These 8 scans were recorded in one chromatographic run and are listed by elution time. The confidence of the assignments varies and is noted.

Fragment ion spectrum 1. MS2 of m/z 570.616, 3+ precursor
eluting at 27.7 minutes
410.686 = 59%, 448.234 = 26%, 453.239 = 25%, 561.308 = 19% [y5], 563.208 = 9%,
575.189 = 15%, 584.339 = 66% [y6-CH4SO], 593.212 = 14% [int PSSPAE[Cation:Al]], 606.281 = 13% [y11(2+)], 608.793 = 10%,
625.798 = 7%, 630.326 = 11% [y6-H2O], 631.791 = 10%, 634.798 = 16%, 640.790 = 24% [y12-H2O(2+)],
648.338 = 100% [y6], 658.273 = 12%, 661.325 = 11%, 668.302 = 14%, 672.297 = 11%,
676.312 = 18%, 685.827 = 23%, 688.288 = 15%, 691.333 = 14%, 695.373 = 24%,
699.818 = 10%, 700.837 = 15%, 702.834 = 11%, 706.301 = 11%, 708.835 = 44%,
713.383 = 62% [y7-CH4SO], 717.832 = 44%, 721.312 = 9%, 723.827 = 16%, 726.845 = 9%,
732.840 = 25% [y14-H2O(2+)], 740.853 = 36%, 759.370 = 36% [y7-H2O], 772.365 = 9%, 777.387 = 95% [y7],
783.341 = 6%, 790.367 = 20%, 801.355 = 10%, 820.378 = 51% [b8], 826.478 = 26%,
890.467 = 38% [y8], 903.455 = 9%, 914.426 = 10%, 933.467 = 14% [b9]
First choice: VKPSSPAELESLM[Oxidation]GPK, carrying an aluminium ion in place of three protons (+23.958 Da) at an undetermined site
Chance of being right: 0.40
Measured neutral mass: 1708.826 Da

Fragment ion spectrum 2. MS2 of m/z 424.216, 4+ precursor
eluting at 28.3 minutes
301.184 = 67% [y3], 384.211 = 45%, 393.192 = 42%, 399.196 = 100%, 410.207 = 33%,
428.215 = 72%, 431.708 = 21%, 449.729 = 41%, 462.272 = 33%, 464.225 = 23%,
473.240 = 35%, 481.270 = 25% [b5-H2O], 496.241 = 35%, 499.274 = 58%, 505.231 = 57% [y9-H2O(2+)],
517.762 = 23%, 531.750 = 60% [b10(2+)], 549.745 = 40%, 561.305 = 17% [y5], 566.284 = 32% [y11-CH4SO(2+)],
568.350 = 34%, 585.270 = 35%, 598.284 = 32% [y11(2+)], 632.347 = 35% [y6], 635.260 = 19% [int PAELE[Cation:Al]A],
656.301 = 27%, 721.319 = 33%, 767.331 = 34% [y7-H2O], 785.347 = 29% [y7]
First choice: VKPSSPAELEALM[Oxidation]GPK with an aluminium ion in place of three protons (+23.958 Da) (unlocalised)
Chance of being right: 0.40
Measured neutral mass: 1692.835 Da

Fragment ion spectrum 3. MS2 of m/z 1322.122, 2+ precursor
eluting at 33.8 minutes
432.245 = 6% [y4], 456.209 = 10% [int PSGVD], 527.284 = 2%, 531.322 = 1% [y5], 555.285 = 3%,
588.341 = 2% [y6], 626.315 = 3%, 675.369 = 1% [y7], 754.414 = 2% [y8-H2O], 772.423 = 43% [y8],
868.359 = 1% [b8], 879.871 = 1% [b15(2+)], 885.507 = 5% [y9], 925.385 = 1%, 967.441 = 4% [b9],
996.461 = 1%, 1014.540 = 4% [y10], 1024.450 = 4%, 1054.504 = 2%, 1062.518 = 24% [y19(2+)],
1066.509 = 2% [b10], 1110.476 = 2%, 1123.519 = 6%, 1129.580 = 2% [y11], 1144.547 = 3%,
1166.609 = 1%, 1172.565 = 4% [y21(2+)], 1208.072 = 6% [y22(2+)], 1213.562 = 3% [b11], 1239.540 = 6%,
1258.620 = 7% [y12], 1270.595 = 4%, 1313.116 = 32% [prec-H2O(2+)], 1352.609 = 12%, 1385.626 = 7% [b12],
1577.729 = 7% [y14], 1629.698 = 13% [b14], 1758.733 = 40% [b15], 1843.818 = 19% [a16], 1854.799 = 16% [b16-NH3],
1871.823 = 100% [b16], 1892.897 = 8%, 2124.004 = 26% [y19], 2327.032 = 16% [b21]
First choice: NNAGYPHNVVFD[Carbamidomethyl]EDEIPSGVDVAK
Chance of being right: 0.45
Could also be: NNAGYPH[Carbamidomethyl]NVVFDEDEIPSGVDVAK, 0.20
The peaks do not settle the modification site.
Measured neutral mass: 2642.229 Da

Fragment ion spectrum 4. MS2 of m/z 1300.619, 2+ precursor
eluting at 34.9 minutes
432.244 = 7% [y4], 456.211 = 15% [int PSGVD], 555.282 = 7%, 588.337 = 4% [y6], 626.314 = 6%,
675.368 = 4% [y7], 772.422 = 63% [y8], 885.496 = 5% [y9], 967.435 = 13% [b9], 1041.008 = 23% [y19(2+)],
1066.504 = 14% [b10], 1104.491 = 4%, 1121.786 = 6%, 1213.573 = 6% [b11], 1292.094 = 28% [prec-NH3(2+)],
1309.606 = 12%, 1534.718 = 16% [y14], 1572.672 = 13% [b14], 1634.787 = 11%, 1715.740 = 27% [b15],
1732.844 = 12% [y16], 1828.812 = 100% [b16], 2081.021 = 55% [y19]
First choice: NNAGYPHNVVFDEDE[Methyl]IPSGVDVAK
Chance of being right: 0.35
Measured neutral mass: 2599.223 Da

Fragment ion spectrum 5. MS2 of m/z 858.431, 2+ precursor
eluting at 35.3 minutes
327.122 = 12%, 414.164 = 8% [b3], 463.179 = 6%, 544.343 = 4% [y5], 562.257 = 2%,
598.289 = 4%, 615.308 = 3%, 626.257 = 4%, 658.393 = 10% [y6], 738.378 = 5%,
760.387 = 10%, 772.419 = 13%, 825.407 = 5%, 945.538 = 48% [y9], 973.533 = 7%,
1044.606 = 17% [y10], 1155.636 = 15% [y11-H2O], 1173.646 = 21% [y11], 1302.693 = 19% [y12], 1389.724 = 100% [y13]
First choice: YYSET[Formyl]VSSLNNVLAK
Chance of being right: 0.90
Calculated mass: 1714.8414 Da
Measured neutral mass: 1714.847 Da
Order not shown by the fragments: S7-L9, N11-K15

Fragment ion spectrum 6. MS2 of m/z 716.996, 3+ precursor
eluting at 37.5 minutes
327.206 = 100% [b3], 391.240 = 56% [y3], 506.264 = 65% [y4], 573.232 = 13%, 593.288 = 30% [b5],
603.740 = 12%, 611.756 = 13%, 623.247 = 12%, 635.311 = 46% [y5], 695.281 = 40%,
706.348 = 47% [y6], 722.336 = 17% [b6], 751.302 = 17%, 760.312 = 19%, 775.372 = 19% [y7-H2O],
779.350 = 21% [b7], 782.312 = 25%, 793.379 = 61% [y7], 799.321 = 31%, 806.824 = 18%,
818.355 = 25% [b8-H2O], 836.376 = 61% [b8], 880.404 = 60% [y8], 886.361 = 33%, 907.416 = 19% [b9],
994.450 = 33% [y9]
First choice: VLNLEEGGAFTNSSAEDMLK with an aluminium ion in place of three protons (+23.958 Da) (unlocalised)
Chance of being right: 0.90
Measured neutral mass: 2147.966 Da

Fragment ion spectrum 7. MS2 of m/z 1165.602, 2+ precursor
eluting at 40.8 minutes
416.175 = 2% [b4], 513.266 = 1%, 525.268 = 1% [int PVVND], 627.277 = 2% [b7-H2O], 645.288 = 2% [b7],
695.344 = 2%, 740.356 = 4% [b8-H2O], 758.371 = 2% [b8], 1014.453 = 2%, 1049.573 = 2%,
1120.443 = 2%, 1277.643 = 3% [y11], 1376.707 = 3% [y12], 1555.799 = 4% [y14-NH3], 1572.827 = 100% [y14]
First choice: AQDTATGIPVVNDSTWDSLVLK
Chance of being right: 0.60
Measured neutral mass: 2329.189 Da

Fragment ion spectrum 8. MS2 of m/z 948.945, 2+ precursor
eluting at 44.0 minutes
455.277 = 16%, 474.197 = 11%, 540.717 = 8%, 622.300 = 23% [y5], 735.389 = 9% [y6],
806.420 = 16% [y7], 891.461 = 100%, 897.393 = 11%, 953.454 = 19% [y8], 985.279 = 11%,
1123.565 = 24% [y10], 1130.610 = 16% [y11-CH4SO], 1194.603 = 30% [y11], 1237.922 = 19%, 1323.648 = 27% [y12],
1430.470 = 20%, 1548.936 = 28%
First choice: GEDASIEAAVM[Oxidation]AISSC[Carbamidomethyl]LR via the M+1 peak
Chance of being right: 0.90
Calculated mass: 1894.8765 Da
Measured neutral mass: 1895.875 Da (M+1 peak)
Order not shown by the fragments: G1-I6, A9-V10, S14-R18

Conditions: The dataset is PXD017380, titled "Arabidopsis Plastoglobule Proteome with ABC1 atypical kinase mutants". Organism of origin: Arabidopsis thaliana. The study asks how loss of ABC1 atypical kinases changes the protein composition of chloroplast plastoglobules and thylakoids in Arabidopsis. Wild type and null mutants abc1k1, abc1k3 and abc1k6 were grown on soil, and plastoglobule and thylakoid proteins were separated on two gels (biological replicates). Each lane was cut into gel slices and analysed by label-free LC-MS/MS. The digestion used trypsin. The instrument in this experiment was Q Exactive.